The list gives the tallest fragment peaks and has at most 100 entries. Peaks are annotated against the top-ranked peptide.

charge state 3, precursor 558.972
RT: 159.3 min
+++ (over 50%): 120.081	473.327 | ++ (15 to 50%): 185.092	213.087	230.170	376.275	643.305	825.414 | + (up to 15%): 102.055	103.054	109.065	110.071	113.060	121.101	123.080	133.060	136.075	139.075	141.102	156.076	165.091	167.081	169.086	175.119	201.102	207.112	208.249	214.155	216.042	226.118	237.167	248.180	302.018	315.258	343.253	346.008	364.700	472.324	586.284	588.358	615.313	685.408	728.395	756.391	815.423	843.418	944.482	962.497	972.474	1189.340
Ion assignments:
F immonium 120.081
Y immonium 136.075
int(PD-CO) 185.092
int(PD) 213.087
Y(ph) immonium 216.042
tag ion 230.170
y2++ 237.167
a1+ 315.258
b1+ 343.253
y1+ 376.275
y2+ 473.327
b2+ 586.284
y3+ 588.358
a3+ 615.313
b3+ 643.305
y4+ 685.408
a4+ 728.395
b4+ 756.391
a5+ 815.423
b5-H2O+ 825.414
b5+ 843.418
b6-H2O+ 972.474
Suggested sequence: (tmt)-IY(ph)GISFPDPK(tmt)
Confidence in the match: confident, 99%
PTMs: a TMT 6/10/11-plex tag on the N-terminus, phosphorylation on Y2 and a TMT 6/10/11-plex tag on K10 | Explained intensity: 87% | Cleavages seen: 9 of 9 | Protein's organism: Mus musculus | Neutral mass: 1673.894 Da | Order not fixed by the main ion series: none

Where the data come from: The sample comes from Mus musculus. Recorded for this sample: method: TMT labelled, phosphopeptide enrichment, LC-MS/MS; extract: phosphotyrosine enrichment. Proteins were proteolysed with trypsin. The technique used to fragment the peptides was HCD.